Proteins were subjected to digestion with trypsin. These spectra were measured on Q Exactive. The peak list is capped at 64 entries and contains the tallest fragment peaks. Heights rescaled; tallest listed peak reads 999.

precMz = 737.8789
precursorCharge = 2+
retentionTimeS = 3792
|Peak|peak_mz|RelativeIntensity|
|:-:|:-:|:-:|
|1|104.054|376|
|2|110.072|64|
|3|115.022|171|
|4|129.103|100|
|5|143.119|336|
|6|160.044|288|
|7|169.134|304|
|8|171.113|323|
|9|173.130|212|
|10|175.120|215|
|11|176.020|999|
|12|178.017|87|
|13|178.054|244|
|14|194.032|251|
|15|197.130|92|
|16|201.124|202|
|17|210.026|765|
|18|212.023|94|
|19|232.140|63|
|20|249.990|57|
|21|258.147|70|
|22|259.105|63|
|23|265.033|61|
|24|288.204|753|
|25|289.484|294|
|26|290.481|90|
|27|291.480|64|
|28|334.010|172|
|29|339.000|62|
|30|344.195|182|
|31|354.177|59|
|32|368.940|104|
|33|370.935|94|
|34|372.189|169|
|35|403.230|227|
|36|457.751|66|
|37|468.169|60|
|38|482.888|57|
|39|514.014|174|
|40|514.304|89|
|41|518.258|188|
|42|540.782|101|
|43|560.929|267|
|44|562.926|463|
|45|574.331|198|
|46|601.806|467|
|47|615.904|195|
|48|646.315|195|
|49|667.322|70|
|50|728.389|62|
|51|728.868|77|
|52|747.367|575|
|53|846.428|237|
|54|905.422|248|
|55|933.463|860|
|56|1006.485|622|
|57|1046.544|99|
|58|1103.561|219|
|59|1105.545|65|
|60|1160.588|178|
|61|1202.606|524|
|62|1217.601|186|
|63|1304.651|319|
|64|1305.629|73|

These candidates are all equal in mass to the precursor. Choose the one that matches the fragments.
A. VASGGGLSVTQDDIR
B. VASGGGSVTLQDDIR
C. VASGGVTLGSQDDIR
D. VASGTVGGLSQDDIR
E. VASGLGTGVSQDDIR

Candidate A, VASGGGLSVTQDDIR. The counts of b and y ions that match are 17 for A, 13 for B, 12 for C, 11 for D and 10 for E.

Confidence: almost certain
Ion assignments:
143.119	a2
171.113	b2
175.120	y1
258.147	b3
259.105	int SGGG
288.204	y2
344.195	a5
354.177	b5-H2O
372.189	b5
403.230	y3
518.258	y4
646.315	y5
728.389	b9
728.868	precursor-H2O++
747.367	y6
846.428	y7
933.463	y8
1046.544	y9
1103.561	y10
1160.588	y11
1217.601	y12
1304.651	y13